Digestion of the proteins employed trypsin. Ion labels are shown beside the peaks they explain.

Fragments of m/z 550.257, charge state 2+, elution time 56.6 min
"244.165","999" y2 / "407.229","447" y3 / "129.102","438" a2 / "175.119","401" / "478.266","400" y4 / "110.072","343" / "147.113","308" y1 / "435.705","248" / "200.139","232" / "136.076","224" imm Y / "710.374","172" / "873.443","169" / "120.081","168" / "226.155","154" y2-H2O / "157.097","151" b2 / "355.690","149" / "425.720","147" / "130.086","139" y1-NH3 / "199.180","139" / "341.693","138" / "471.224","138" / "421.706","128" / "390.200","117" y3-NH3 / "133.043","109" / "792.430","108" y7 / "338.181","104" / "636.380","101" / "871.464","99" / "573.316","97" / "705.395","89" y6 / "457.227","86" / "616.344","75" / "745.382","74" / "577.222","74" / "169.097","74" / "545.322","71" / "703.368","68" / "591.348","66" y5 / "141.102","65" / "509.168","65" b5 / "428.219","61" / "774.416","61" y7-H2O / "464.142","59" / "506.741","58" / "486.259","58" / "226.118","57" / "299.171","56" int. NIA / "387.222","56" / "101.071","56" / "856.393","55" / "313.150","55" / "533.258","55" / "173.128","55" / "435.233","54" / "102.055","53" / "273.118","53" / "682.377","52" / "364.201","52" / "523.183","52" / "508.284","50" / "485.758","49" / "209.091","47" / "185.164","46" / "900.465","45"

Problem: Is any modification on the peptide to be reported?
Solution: Yes. Modification list: trioxidation on C3.

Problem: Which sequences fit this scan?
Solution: VGC[Trioxidation]SNIAYPK
How sure: 0.90
Lower-ranked matches: none

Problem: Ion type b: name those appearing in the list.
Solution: b2 and b5.